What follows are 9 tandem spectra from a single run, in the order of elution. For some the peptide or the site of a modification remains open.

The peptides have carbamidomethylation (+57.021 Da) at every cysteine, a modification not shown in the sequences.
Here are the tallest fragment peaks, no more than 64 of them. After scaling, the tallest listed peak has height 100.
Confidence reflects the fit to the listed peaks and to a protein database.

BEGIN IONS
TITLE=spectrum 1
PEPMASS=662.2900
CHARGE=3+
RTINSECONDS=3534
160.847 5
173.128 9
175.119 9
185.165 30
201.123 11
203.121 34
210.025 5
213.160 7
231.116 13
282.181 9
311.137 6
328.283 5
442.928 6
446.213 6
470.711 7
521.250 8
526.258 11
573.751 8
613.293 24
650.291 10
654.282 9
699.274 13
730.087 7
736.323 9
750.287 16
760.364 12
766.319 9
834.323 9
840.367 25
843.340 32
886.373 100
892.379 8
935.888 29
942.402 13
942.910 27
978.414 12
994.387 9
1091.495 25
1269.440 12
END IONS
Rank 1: ISVWTKDCNDDETNMR picked at isotope +1, 99%
Residues whose order the peaks leave open: V3-T5, D7-C8, N9-D11, T13-M15
Peaks accounted for:
| m/z | ion |
|---|---|
| 173.128 | a2 |
| 175.119 | y1 |
| 201.123 | b2 |
| 282.181 | b3-H2O |
| 521.250 | y4 |
| 650.291 | y5 |
| 699.274 | y11++ |
| 834.323 | y13-NH3++ |
| 892.379 | y14++ |
| 935.888 | y15++ |
| 994.387 | y8 |
| 1269.440 | y10 |

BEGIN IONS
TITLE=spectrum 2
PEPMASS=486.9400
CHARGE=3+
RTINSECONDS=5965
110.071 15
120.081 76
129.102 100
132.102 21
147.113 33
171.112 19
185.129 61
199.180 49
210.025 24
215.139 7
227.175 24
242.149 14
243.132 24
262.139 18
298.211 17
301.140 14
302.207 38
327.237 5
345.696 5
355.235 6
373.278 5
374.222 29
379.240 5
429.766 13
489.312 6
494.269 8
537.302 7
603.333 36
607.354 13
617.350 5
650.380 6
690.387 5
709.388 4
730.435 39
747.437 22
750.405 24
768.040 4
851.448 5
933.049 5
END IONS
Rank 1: KHLDLTFDLLDK picked at isotope +1, 99%
Residues whose order the peaks leave open: K1-L3, D8-L10
Peaks accounted for:
| m/z | ion |
|---|---|
| 110.071 | imm H |
| 120.081 | imm F |
| 129.102 | y1-H2O |
| 147.113 | y1 |
| 262.139 | y2 |
| 345.696 | b6-H2O++ |
| 379.240 | b3 |
| 494.269 | b4 |
| 603.333 | y5 |
| 607.354 | b5 |
| 690.387 | b6-H2O |
| 750.405 | y6 |
| 851.448 | y7 |

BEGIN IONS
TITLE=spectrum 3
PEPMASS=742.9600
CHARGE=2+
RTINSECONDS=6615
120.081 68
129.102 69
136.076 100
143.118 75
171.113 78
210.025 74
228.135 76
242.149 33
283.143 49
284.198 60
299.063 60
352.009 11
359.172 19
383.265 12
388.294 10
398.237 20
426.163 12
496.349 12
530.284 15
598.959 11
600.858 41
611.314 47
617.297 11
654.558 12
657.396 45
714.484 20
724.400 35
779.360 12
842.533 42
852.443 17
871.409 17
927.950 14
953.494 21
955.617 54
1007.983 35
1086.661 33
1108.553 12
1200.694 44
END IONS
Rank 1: AVINMLQVNILKK picked at isotope +1, 99%
Residues whose order the peaks leave open: A1-V2, V8-I10, L11-K13
Peaks accounted for:
| m/z | ion |
|---|---|
| 129.102 | y1-H2O |
| 143.118 | a2 |
| 171.113 | b2 |
| 284.198 | b3 |
| 359.172 | internal INM |
| 388.294 | y3 |
| 398.237 | b4 |
| 600.858 | y10++ |
| 657.396 | y11++ |
| 714.484 | y6 |
| 842.533 | y7 |
| 852.443 | b8-NH3 |
| 955.617 | y8 |
| 1086.661 | y9 |
| 1200.694 | y10 |

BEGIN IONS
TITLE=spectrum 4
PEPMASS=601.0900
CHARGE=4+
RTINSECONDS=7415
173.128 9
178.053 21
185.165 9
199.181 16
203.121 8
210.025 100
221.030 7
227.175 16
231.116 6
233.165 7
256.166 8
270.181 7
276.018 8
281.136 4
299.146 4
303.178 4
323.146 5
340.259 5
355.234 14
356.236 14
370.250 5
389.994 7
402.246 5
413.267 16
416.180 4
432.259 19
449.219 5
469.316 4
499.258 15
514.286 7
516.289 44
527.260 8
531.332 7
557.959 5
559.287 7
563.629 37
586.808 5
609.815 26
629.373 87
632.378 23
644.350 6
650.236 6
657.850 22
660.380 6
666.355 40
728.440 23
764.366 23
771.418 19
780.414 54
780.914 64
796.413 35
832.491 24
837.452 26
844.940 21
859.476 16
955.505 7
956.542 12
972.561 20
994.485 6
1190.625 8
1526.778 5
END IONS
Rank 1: KTSLHHANDLTLIDLVLNVQR picked at isotope +1, 99%
Residues whose order the peaks leave open: K1-L10, Q20-R21
Peaks accounted for:
| m/z | ion |
|---|---|
| 303.178 | y2 |
| 323.146 | internal HAN |
| 402.246 | y3 |
| 499.258 | y4-NH3 |
| 516.289 | y4 |
| 559.287 | b10++ |
| 609.815 | b11++ |
| 629.373 | y5 |
| 657.850 | b12-NH3++ |
| 666.355 | b12++ |
| 728.440 | y6 |
| 780.414 | b14++ |
| 780.914 | b14++ iso1 |
| 956.542 | y8 |

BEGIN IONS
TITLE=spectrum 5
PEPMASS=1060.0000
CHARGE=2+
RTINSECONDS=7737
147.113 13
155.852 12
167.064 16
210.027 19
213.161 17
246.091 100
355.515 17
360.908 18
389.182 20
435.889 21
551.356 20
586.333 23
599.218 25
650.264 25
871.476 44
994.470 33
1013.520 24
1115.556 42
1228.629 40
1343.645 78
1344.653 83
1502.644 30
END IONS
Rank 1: MNLSDDVDLEDWVARPDK picked at isotope +1, 90%
Residues whose order the peaks leave open: M1-N2, L3-V7, E10-D11, W12-V13, A14-D17
Peaks accounted for:
| m/z | ion |
|---|---|
| 147.113 | y1 |
| 246.091 | b2 |
| 586.333 | y5 |
| 871.476 | y7 |
| 1115.556 | y9 |
| 1228.629 | y10 |
| 1343.645 | y11 |
| 1344.653 | y11 iso1 |

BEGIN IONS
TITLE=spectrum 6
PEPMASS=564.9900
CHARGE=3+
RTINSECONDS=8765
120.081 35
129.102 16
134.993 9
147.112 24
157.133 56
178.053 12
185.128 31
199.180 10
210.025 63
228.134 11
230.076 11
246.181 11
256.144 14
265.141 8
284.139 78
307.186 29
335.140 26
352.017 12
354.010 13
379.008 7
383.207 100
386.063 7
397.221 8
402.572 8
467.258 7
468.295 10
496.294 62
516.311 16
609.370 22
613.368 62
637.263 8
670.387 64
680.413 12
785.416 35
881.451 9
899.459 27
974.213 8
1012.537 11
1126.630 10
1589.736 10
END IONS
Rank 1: ALPWVLLNDGPGNVVK picked at isotope +1, 99%
Residues whose order the peaks leave open: A1-L2, P3-L6, G12-V14
Peaks accounted for:
| m/z | ion |
|---|---|
| 129.102 | y1-H2O |
| 147.112 | y1 |
| 157.133 | a2 |
| 185.128 | b2 |
| 246.181 | y2 |
| 307.186 | y6++ |
| 383.207 | internal PWV |
| 397.221 | internal LPW |
| 467.258 | internal PGNVV |
| 496.294 | internal LPWV |
| 516.311 | y5 |
| 609.370 | internal PWVLL |
| 613.368 | y6 |
| 670.387 | y7 |
| 680.413 | b6 |
| 785.416 | y8 |
| 881.451 | y9-H2O |
| 899.459 | y9 |
| 1012.537 | y10 |

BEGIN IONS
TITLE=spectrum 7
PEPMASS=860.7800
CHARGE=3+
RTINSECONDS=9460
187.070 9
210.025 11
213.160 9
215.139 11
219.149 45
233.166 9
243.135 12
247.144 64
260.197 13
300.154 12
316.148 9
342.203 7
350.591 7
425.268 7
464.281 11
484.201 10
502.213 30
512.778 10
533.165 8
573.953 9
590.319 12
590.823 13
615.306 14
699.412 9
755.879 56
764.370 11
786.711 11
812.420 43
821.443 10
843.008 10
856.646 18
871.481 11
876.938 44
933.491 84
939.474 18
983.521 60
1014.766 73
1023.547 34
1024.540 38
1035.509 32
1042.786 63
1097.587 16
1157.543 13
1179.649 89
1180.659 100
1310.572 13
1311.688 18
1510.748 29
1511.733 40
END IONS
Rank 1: LGESDIVIELPEGEVRFDGYTIK picked at isotope +1, 90%
Residues whose order the peaks leave open: L1-E3, S4-D5, I6-V7, P11-T21, I22-K23
Peaks accounted for:
| m/z | ion |
|---|---|
| 260.197 | y2 |
| 300.154 | b3 |
| 316.148 | internal SDI |
| 342.203 | internal VIE |
| 484.201 | b5-H2O |
| 502.213 | b5 |
| 755.879 | y13++ |
| 812.420 | y14++ |
| 876.938 | y15++ |
| 933.491 | y16++ |
| 1510.748 | y13 |

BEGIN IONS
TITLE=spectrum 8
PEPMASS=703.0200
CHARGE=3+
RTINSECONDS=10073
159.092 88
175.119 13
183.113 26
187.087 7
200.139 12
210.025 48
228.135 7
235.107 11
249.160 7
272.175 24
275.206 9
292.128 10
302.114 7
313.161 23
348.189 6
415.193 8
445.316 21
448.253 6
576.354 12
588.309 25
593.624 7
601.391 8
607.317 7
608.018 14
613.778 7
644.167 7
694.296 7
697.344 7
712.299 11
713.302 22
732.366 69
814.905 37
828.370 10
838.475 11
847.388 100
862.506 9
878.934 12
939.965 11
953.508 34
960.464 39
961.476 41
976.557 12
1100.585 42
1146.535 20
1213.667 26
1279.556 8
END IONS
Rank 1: QVDWNSYLFDYVMGIKK picked at isotope +1, 98%
Residues whose order the peaks leave open: Q1-V2, D3-Y7, Y11-V12, G14-I15
Peaks accounted for:
| m/z | ion |
|---|---|
| 159.092 | imm W |
| 200.139 | a2 |
| 228.135 | b2 |
| 275.206 | y2 |
| 445.316 | y4 |
| 576.354 | y5 |
| 712.299 | b6-H2O |
| 713.302 | b6-NH3 |
| 838.475 | y7 |
| 939.965 | y15++ |
| 953.508 | y8 |
| 1100.585 | y9 |
| 1213.667 | y10 |

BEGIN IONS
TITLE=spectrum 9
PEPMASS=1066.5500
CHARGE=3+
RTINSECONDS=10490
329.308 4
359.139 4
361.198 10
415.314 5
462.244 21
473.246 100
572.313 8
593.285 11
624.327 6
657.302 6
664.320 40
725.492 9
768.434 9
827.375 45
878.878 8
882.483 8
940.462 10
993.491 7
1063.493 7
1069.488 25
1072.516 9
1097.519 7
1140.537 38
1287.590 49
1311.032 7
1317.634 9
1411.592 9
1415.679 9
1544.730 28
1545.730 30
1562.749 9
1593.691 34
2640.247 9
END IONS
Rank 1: KTGLLLVGLGGNN(+0.98)GSTAVGSIFANQYAMTWR, 65%; else KTGLLLVGLGGN(+0.98)NGSTAVGSIFANQYAMTWR, 15%; else KTGLLLVGLGGNNGSTAVGSIFANQYAMTWR picked at isotope +1, 10%
The 1 Da shift has two readings: isotope or deamidation.
Peaks accounted for (top candidate):
| m/z | ion |
|---|---|
| 361.198 | y2 |
| 462.244 | y3 |
| 593.285 | y4 |
| 664.320 | y5 |
| 725.492 | b7 |
| 1069.488 | y8 |
| 1287.590 | y10 |
| 1544.730 | y13 |
| 1545.730 | y13 iso1 |

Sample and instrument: Sample: Caenorhabditis elegans. Sample details: material: whole worms; extract: tryptic digest of worm lysate. Protein digestion was performed with trypsin. Instrument = Q Exactive.